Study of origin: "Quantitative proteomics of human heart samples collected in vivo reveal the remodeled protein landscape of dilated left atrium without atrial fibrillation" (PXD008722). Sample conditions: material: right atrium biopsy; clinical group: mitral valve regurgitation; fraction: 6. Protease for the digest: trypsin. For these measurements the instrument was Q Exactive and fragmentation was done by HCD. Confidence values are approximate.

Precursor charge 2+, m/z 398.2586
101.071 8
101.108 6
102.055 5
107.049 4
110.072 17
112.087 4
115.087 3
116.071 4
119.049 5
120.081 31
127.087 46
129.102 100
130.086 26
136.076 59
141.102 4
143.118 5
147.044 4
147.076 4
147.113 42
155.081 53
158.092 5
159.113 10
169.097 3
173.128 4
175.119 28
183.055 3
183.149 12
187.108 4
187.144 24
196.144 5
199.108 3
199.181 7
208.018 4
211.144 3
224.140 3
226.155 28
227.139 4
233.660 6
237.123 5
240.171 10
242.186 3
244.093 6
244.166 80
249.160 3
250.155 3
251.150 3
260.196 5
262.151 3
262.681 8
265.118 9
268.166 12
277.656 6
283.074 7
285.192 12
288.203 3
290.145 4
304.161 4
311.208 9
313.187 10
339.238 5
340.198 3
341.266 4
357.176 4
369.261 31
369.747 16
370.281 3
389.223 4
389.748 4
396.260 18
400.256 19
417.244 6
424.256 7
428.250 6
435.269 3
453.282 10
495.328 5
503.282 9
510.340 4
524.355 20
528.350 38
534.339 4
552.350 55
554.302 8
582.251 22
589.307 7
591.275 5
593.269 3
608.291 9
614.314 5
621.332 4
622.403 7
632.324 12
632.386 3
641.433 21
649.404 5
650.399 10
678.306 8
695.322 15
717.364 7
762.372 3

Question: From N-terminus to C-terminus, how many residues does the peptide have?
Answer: Residue count: 8.

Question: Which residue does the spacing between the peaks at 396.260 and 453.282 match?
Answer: It works out to 57.022, which fits glycine (G) (residue mass 57.021).

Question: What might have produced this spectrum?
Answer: GPIKGVPK, probability 99%

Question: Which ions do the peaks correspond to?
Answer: y1-H2O 129.102 | y2 244.166 | b6 552.350 | b2 155.081 | a2 127.087 | y1 147.113 | y5 528.350 | y2-H2O 226.155 | y1-NH3 130.086 | y6 641.433 | a6 524.355 | y4 400.256 | b4 396.260 | y7^2+ 369.747 | b3 268.166 | int. KGV 285.192 | a3 240.171 | b5 453.282 | Imm-K 101.108 | int. PIK 339.238 | int. PIKGV 495.328 | b7 649.404 | b6-H2O 534.339 | y2-NH3 227.139 | prec-NH3^2+ 389.748 | b3-H2O 250.155 | b5-H2O 435.269

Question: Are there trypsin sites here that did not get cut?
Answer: 1, namely after K4.

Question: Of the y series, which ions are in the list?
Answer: y1, y2, y4, y5, y6 and y7.

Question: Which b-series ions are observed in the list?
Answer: b2, b3, b4, b5, b6 and b7.

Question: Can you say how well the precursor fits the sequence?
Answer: Theoretical m/z = 398.2580, thus error = +1.5 ppm.